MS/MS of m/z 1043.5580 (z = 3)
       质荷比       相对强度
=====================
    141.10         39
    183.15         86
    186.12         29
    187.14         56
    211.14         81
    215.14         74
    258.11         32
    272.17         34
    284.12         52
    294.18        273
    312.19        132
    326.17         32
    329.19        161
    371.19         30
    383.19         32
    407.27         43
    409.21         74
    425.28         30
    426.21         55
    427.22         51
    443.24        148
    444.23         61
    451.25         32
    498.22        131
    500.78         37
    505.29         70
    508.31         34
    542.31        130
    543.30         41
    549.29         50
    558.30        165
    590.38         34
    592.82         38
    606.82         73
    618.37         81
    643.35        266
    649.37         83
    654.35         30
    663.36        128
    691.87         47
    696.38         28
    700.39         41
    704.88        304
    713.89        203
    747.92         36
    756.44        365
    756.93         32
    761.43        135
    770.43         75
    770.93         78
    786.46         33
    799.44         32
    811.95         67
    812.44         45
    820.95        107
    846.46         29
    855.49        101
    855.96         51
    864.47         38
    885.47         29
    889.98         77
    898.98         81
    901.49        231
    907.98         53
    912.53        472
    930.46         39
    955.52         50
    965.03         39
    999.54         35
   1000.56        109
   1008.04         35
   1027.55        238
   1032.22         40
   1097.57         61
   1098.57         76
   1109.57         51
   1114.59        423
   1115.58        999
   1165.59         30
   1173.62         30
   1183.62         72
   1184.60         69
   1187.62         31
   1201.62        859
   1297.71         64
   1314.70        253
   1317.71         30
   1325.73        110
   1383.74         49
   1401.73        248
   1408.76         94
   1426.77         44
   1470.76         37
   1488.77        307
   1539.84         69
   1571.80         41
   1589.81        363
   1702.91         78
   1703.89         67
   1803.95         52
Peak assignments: 1115.58 b9, 1201.62 y12, 912.53 y9, 1114.59 y11, 756.44 y7, 1589.81 y16, 1488.77 y15, 704.88 b12-18^2, 294.18 int PLT-18, 643.35 y6, 1314.70 y13, 1401.73 y14, 1027.55 y10, 901.49 b7, 713.89 b12^2, 558.30 b9^2, 329.19 y3, 443.24 y4, 761.43 b13-18^2, 312.19 int PLT, 498.22 int PADVD, 542.31 y5, 663.36 b11^2, 1325.73 b11, 1000.56 b8, 820.95 b14^2, 1408.76 b12-18, 183.15 int IP-28, 211.14 int IP, 618.37 b4, 898.98 b16-18^2, 770.93 b13^2 13C, 1098.57 b9-18 13C, 770.43 b13^2, 215.14 int LT, 606.82 b10^2, 1183.62 y12-18, 505.29 b3, 811.95 b14-18^2, 1097.57 b9-18, 187.14 int LT-28, 426.21 y4-17, 907.98 b16^2, 284.12 int PAD, 1803.95 y18, 855.96 b15-17^2, 427.22 int DPLT, 955.52 b17-18^2, 549.29 b9-18^2, 812.44 b14-17^2, 1426.77 b12, 1571.80 y16-18, 864.47 b15^2, 500.78 b8^2, 1470.76 y15-18, 1008.04 b18^2, 272.17 y2, 590.38 a4, 786.46 b6, 451.25 b7^2, 383.19 int PADV, 326.17 int DPL, 654.35 b11-18^2, 425.28 int PLTI, 186.12 b1
Best match: [Carbamidomethyl]-KYRIPADVDPLTITSSLSSDGVLTVNGPR [very likely]
Calculated mass: 3127.6513 Da; Precursor error: +0.3 ppm; Bonds covered: 24 of 28; Measured neutral mass: 3127.652 Da; Stretches of unproven order: Y2-R3, P5-A6, G21-V22, P28-R29

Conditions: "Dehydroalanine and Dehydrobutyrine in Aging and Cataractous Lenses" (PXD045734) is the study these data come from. Derived from Homo sapiens. Recorded for this sample: material: lens fiber cells; extract: urea-insoluble fraction. Proteolysis was carried out with trypsin. The fragmentation method was HCD, and the measurements were made on Q Exactive.